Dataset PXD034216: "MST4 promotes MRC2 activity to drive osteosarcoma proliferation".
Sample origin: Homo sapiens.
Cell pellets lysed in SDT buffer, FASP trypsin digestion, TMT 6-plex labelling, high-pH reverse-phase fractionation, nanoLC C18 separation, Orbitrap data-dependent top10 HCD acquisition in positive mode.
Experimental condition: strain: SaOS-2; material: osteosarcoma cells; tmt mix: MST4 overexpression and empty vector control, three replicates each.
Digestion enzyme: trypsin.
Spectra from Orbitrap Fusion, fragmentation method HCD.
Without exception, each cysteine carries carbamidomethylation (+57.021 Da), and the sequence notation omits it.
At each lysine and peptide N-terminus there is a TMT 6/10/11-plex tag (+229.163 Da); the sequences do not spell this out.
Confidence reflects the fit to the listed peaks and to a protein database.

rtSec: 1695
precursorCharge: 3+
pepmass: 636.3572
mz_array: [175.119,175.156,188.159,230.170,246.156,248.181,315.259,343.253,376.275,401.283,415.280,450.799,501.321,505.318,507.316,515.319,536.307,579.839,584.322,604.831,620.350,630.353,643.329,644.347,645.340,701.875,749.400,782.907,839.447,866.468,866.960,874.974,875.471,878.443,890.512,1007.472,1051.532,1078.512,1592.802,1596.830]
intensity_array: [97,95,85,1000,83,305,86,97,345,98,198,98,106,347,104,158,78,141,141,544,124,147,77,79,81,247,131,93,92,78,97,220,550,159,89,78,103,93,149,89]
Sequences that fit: {"IKEAEEEDEK": "very strong, 99%"}
Chemical formula: C74[13C]12H142N15[15N]3O29
Calculated monoisotopic mass: 1906.0504 Da
Precursor error: -0.3 ppm
Explained intensity: 47%
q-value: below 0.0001
Residues whose order the peaks leave open: K2-E3
Ions assigned: 230.170 (tag ion), 315.259 (a1), 343.253 (b1), 376.275 (y1), 415.280 (b3 2+), 450.799 (b4 2+), 505.318 (y2), 515.319 (b5 2+), 579.839 (b6 2+), 620.350 (y3), 630.353 (parent-H2O 3+), 701.875 (b8 2+), 782.907 (y9 2+), 1007.472 (y6), 1078.512 (y7)